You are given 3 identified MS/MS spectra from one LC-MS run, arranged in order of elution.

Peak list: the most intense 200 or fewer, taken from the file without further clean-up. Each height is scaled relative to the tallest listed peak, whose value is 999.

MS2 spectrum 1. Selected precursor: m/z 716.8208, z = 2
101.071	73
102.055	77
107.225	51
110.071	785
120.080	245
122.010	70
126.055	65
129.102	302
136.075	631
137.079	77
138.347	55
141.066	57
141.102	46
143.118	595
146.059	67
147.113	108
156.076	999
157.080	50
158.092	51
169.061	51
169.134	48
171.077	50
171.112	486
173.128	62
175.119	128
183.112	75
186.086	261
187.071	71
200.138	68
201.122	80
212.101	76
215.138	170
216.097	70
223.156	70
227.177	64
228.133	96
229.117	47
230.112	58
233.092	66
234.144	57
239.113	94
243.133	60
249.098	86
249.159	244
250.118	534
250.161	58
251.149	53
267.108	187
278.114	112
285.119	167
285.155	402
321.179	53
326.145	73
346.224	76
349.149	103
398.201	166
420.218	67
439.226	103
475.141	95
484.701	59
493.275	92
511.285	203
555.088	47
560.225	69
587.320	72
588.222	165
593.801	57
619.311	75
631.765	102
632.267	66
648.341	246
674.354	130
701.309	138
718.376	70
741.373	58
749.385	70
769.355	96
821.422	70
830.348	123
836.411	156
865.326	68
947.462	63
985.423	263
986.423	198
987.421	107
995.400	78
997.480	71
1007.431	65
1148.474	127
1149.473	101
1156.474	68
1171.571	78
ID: VANYC[+45.9877]STHLLEH (90%)
Labelled peaks:
156.076,y1
110.071,Imm-H
136.075,Imm-Y
143.118,a2
250.118,int(NY-28)
171.112,b2
285.155,b3
985.423,y8
186.086,int(AN)
648.341,y5
511.285,y4
986.423,y8 M+1
267.108,y2-18
215.138,int(LE-28)
285.119,y2
398.201,y3
836.411,y7
1148.474,y9
278.114,int(NY)
987.421,y8 M+2
439.226,int(STHL)
349.149,int(ANY)
631.765,y10(2+)
1149.473,y9 M+1
475.141,int(C[+45.9877]STH)
239.113,int(TH)
493.275,y4-18
137.079,Imm-Y M+1
102.055,Imm-E
326.145,int(STH)
749.385,y6
223.156,int(HL-28)
632.267,y10(2+) M+1
227.177,int(LL)
243.133,int(LE)
251.149,int(HL)
158.092,int(AN-28)
157.080,y1 M+1

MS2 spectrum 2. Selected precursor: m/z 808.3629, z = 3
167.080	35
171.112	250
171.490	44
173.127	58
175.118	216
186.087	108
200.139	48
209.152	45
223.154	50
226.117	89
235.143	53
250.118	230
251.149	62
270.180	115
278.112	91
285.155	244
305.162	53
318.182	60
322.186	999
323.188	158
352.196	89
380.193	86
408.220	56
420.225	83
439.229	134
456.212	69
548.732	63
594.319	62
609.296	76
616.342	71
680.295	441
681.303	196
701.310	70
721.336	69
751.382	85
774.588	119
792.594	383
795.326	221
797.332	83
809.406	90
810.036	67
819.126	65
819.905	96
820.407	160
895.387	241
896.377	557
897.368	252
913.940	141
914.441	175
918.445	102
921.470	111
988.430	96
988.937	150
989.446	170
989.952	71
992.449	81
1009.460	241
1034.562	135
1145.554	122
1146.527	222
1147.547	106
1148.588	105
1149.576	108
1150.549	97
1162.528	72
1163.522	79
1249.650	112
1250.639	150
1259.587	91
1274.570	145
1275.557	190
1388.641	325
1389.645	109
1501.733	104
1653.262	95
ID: VANYC[+45.9877]STHLLEHITN[+0.9840]NEDFR (85%); or something unlisted (15%)
Labelled peaks:
322.186,y2
896.377,y7
680.295,y5
1388.641,y11
171.112,b2
285.155,b3
1009.460,y8
250.118,int(NY-28)
1146.527,y9
795.326,y6
175.118,y1
681.303,y5 M+1
1275.557,y10
914.441,y15(2+) M+1
989.446,y16(2+) M+2
820.407,y13(2+) M+1
323.188,y2 M+1
988.937,y16(2+) M+1
913.940,y15(2+)
439.229,int(STHL)
1389.645,y11 M+1
186.087,int(AN)
1501.733,y12
988.430,y16(2+)
819.905,y13(2+)
278.112,int(NY)
352.196,int(THL)
380.193,int(LEH)
751.382,y12(2+)
992.449,y8-17
1162.528,y19(2+)
989.952,y16(2+) M+3
251.149,int(HL)
305.162,y2-17
223.154,int(HL-28)

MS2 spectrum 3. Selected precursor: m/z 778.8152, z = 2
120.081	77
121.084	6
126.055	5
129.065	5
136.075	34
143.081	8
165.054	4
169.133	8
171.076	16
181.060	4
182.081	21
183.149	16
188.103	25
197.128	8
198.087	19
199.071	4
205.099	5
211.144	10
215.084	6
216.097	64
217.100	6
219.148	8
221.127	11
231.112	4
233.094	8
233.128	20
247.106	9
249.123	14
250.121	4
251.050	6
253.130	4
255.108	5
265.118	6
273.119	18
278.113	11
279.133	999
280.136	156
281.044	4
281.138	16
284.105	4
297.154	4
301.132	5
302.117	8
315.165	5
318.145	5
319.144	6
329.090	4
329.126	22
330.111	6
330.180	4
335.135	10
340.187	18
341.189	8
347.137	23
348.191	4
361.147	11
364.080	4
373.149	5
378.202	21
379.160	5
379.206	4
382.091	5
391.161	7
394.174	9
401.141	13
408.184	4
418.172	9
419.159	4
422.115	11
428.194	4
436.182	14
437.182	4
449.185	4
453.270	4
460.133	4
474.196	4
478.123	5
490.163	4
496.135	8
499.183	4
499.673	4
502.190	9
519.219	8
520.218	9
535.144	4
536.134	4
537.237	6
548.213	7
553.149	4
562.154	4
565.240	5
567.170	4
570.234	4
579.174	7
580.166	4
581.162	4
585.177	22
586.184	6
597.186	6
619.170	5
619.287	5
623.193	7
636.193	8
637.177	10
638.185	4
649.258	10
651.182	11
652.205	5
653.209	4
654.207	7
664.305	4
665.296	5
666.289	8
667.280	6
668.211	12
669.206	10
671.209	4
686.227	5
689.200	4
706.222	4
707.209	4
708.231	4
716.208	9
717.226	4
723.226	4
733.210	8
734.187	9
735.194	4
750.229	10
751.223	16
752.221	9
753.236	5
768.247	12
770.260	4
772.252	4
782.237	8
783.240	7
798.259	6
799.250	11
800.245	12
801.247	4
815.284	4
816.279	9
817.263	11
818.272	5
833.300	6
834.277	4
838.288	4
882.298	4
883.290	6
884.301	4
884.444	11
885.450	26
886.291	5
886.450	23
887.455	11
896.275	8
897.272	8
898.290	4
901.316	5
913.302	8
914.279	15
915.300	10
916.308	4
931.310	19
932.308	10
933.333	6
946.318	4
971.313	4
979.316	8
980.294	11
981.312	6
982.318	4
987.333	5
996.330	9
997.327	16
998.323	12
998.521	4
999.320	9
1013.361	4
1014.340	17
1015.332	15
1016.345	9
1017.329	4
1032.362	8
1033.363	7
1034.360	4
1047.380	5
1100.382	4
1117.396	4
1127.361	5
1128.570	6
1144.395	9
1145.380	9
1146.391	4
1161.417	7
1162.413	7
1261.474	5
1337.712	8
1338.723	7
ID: NTMC[+45.9877]TGNYTFVPY (90%)
Labelled peaks:
279.133,y2
280.136,y2 M+1
120.081,Imm-F
216.097,b2
136.075,Imm-Y
188.103,a2
347.137,b3
329.126,b3-18
182.081,y1
378.202,y3
931.310,b8
198.087,b2-18
273.119,int(TGN)
1014.340,b9-18
751.223,b7-17
281.138,y2 M+2
914.279,b8-17
436.182,int(TGNY)
249.123,int(TF)
768.247,b7
361.147,int(NYT-18)
221.127,int(TF-28)
278.113,int(NY)
422.115,int(C[+45.9877]TGN)
637.177,b6-17
335.135,int(GNY)
932.308,b8 M+1
750.229,b7-18
752.221,b7-17 M+1
247.106,int(YT-18)
1032.362,b9
913.302,b8-18
233.094,int(TM)
169.133,int(VP-28)
197.128,int(VP)
636.193,b6-18
496.135,b4
654.207,b6
1162.413,b10-18 M+1
1033.363,b9 M+1
1161.417,b10-18
579.174,b5-18
330.111,b3-17
597.186,b5
121.084,Imm-F M+1
265.118,int(YT)
217.100,b2 M+1
251.050,int(C[+45.9877]T)
319.144,a3
215.084,int(TM-18)
382.091,int(TMC[+45.9877])
379.160,int(NYT)
1261.474,b11-17
205.099,int(TM-28)
255.108,int(TGN-18)
478.123,b4-18
348.191,int(TFV)
364.080,int(TMC[+45.9877]-18)
281.044,int(MC[+45.9877])
231.112,int(TF-18)
638.185,b6-17 M+1
437.182,int(TGNY) M+1
379.206,y3 M+1
199.071,b2-17
330.180,int(TFV-18)
1034.360,b9 M+2
250.121,int(NY-28)

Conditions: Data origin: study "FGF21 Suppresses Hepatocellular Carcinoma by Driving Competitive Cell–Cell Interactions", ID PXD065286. The sample originates from Canis lupus familiaris. Conditions of this sample: strain: MDCK; material: cells; genotype: FLAG-tagged ASK1 stable expression with tetracycline-inducible Scrib shRNA; extract: biotin switch, anti-FLAG immunoprecipitation of ASK1, trypsin digest. Proteolytic enzyme: trypsin. Spectra were acquired on Q Exactive.